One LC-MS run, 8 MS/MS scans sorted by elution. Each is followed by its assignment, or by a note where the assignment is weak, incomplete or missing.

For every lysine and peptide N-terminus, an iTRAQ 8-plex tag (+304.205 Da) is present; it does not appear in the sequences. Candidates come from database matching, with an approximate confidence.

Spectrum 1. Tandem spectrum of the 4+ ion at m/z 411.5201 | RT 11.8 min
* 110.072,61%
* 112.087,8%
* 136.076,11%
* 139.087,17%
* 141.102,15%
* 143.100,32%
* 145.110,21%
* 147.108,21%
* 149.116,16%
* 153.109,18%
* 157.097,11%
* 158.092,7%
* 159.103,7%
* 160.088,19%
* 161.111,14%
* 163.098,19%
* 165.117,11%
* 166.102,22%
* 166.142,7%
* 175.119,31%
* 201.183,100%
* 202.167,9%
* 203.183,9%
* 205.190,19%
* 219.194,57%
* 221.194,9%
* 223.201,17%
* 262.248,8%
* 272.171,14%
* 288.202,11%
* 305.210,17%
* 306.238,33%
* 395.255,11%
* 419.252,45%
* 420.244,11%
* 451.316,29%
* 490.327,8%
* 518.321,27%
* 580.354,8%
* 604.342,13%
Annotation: none made
Candidate sequences: not identified

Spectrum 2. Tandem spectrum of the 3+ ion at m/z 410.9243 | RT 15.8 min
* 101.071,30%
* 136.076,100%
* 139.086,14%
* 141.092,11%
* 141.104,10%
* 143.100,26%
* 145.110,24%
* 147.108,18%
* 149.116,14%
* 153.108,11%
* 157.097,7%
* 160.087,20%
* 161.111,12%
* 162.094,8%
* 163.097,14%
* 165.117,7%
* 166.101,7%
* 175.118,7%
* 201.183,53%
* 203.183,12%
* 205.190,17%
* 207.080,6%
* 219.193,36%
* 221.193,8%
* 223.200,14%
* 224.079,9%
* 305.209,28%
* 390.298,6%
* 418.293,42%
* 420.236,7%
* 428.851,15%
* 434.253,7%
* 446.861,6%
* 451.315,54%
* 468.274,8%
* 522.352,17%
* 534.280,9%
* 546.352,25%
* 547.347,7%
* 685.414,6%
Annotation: none made
Candidate sequences: unassigned

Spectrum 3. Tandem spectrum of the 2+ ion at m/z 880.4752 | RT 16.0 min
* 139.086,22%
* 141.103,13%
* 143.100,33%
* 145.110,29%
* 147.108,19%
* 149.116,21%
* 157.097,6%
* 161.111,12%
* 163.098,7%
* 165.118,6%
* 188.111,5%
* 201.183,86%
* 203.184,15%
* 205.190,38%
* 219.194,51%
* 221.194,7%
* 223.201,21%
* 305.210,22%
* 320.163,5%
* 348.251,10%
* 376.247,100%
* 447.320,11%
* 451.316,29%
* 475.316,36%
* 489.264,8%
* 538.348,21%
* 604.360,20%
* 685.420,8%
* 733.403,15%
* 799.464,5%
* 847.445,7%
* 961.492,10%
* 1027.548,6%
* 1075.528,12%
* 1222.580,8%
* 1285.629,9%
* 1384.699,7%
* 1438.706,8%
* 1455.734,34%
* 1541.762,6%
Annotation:
451.316 y1
538.348 y2
685.420 y3
799.464 y5
847.445 b4
961.492 b5
1075.528 b7
1222.580 b8
Candidate sequences:
1. FTM[+15.9949]FNGGFSK (50%)
2. anything else (50%)

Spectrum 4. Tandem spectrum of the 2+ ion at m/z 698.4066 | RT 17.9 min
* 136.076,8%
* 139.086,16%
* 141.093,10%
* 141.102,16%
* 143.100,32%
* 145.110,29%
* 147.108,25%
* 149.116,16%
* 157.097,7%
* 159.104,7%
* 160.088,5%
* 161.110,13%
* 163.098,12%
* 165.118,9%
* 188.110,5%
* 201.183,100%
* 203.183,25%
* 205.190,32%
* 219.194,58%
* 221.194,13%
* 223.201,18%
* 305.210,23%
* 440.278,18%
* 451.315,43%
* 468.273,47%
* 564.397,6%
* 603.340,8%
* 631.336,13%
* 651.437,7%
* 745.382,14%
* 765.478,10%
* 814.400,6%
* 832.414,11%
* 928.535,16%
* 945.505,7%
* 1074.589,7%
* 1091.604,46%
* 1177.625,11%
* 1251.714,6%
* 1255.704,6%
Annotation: none made
Candidate sequences: none found

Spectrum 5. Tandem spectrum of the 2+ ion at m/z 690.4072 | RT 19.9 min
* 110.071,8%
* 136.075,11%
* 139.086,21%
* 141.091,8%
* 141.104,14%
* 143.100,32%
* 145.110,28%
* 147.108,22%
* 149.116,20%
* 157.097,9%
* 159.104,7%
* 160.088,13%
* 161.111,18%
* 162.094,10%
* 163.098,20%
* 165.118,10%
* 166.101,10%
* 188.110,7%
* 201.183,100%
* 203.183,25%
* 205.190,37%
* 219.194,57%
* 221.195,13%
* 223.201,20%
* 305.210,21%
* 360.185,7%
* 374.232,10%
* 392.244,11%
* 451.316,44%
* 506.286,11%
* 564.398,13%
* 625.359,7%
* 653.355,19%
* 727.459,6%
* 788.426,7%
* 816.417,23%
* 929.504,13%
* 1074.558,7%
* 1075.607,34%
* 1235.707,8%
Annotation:
136.075 Y immonium
305.210 tag ion
392.244 b1
451.316 y1
564.398 y2
727.459 y3
816.417 b5
929.504 b6
Candidate sequences:
1. SSSSYIK (50%)
2. anything else (50%)

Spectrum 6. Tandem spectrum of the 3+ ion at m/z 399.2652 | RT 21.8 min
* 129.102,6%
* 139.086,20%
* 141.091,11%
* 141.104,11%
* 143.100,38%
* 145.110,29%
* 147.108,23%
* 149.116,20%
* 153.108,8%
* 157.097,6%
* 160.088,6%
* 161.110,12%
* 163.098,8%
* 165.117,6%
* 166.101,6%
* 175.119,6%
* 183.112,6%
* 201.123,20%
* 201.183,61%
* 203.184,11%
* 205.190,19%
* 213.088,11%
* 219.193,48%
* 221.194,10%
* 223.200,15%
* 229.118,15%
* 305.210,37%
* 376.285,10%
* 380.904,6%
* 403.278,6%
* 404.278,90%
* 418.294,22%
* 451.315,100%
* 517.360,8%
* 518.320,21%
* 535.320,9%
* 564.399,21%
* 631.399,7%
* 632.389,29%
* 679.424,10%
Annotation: none made
Candidate sequences: not identified

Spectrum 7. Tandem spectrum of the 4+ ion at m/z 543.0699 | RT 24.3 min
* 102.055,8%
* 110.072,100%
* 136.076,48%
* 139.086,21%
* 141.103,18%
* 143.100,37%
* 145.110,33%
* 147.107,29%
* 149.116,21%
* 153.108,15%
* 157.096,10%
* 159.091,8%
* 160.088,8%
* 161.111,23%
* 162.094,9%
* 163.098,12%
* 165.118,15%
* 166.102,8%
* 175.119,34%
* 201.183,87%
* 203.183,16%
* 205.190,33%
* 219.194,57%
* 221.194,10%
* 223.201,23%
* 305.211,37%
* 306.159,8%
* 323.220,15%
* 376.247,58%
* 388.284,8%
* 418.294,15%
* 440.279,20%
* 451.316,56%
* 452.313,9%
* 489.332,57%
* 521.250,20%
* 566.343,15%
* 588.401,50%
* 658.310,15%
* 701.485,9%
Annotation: none made
Candidate sequences: no confident match

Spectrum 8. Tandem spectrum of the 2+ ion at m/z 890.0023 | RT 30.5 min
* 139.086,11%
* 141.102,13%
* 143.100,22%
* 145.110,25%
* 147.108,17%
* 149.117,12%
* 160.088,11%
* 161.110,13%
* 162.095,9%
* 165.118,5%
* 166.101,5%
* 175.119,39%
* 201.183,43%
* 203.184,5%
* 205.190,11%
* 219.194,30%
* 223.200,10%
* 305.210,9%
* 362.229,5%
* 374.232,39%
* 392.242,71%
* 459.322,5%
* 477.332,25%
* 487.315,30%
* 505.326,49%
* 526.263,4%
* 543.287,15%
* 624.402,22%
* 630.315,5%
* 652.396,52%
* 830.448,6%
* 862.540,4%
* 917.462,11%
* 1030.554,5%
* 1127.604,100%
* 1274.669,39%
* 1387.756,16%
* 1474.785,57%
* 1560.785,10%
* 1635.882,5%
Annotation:
175.119 y1
305.210 tag ion
392.242 b1
477.332 a2
487.315 b2-18
505.326 b2
624.402 a3
652.396 b3
1127.604 y10
1274.669 y11
1387.756 y12
Candidate sequences:
1. SIFSVISVNPQQR (40%)
2. anything else (60%)

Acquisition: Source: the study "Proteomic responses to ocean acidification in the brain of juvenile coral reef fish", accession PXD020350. Sample source (organism): Acanthochromis polyacanthus. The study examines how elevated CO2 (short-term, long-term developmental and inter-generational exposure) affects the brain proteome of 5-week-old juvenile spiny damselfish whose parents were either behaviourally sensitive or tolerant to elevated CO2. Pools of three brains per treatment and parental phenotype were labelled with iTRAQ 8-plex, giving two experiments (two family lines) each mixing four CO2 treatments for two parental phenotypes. Sample conditions: material: whole brain; time: juvenile, 5 weeks old; extract: protein, tryptic peptides, SCX fractionated; mixed channels: control and elevated CO2 (short-term, long-term, inter-generational) for sensitive and tolerant parental phenotypes. Cleavage enzyme: trypsin. Data were collected on Q Exactive HF.